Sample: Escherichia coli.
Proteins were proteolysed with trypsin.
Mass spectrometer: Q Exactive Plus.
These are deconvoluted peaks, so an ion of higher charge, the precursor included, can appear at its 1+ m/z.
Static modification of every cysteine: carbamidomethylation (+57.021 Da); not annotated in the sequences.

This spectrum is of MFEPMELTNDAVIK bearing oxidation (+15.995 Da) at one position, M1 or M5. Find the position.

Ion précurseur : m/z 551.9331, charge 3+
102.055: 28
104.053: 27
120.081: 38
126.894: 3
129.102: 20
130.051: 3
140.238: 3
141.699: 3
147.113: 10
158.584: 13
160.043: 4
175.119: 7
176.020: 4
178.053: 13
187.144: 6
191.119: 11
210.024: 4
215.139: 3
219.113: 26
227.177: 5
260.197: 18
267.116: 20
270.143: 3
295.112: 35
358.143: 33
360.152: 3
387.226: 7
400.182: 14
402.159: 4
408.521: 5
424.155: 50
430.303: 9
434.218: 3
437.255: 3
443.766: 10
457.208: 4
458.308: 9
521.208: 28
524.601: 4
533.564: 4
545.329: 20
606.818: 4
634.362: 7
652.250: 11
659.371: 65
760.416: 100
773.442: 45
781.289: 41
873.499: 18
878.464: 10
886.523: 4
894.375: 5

Position of the modification: M1. Written out: M(ox)FEPMELTNDAVIK. b2 at 295.112, b3 at 424.155 and b4 at 521.208 will fit M1 but will not fit M5.

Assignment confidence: confident
Peak labels: {"102.06": "imm(E)", "104.05": "imm(M)", "120.08": "imm(F)", "129.10": "y1-H2O", "147.11": "y1", "187.14": "internal LT-CO", "215.14": "internal LT", "260.20": "y2", "267.12": "a2", "295.11": "b2", "358.14": "internal EPM", "400.18": "internal NDAV", "402.16": "internal TNDA", "424.16": "b3", "430.30": "y4", "437.26": "y8^2", "457.21": "b4-CH4SO", "521.21": "b4", "545.33": "y5", "606.82": "y11-H2O^2", "652.25": "b5", "659.37": "y6", "760.42": "y7", "781.29": "b6", "873.50": "y8", "894.38": "b7"}